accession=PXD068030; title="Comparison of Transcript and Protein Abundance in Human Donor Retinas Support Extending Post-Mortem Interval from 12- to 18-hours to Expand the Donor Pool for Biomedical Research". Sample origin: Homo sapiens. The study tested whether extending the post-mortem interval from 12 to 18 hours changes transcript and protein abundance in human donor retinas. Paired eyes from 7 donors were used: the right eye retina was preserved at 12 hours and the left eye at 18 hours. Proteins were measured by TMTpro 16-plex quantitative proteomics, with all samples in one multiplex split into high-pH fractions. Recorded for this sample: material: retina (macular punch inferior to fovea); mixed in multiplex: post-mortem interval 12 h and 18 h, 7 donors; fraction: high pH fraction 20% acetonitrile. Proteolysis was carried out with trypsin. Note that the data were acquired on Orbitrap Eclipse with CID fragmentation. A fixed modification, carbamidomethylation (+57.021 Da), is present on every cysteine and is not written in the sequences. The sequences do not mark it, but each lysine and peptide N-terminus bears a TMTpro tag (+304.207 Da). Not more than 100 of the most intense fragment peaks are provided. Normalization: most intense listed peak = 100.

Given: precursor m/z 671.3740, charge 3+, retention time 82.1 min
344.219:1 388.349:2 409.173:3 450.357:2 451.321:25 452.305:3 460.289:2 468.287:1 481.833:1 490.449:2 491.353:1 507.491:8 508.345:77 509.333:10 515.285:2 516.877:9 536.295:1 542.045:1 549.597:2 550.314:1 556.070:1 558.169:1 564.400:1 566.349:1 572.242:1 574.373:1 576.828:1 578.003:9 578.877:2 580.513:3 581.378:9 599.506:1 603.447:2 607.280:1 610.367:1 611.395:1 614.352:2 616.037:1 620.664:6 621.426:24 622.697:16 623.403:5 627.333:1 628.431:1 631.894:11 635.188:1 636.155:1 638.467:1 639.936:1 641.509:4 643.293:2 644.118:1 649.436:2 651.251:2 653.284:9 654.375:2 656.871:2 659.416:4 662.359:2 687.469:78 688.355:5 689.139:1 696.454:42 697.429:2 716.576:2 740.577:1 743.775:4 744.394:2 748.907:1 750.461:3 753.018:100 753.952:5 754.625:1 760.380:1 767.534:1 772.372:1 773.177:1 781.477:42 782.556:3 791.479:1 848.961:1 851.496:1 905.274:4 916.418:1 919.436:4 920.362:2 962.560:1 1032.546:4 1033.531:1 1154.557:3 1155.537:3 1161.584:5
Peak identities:
ion	m/z
y1	451.321
y2	508.345
y3	621.426
y4	750.461
y5	851.496
b3	662.359
b5	919.436
b6	1032.546
b7	1161.584
y6-H2O	962.560
Sequence: DLEEQIETELGK (firm)
Precursor mass error: +1.6 ppm
Backbone bonds with an ion: 8 of 11
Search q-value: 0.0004
Protein match: Coiled-coil domain-containing protein 22 (CCDC22, O60826)
Protein positions: 586-597
Organism: Homo sapiens
Observed mass: 2011.100 Da
Order taken from the database: D1-E3, E4-Q5